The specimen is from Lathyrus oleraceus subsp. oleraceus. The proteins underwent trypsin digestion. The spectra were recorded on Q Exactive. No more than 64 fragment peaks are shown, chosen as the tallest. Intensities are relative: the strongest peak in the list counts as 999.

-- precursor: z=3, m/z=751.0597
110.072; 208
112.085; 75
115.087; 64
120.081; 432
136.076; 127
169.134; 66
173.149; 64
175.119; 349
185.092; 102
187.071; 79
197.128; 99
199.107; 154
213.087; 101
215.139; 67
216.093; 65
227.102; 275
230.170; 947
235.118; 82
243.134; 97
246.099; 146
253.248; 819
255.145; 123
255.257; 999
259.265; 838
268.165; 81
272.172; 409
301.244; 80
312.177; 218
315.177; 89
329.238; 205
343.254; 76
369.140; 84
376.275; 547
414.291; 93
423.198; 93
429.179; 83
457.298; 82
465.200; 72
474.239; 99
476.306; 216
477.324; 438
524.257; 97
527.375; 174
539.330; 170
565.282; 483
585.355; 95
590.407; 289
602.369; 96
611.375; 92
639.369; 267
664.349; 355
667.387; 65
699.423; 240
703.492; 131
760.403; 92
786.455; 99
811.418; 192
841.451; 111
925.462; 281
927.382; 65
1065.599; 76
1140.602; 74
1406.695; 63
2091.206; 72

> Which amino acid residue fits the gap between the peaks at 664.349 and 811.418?
That is a gap of 147.069, so it matches phenylalanine (F) (residue mass 147.068).

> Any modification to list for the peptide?
Yes. To be listed: a TMT 6/10/11-plex tag on the N-terminus.

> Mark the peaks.
175.119 (y1 +R) | 272.172 (y2 +P) | 539.330 (y5 +PVA) | 667.387 (y6 +Q) | 841.451 (y8 +SS) | 1140.602 (y11 +GEL) | 565.282 (b3 +[TMT6plex]-YGD) | 664.349 (b4 +V) | 811.418 (b5 +F) | 925.462 (b6 +N) | 255.145 (y2-NH3) | 268.165 (internal PVA) | 120.081 (imm(F)) | 136.076 (imm(Y)) | 230.170 (whole tag)

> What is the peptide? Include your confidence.
1. [TMT6plex]-YGDVFNVSGELSSQPVAPR (99%)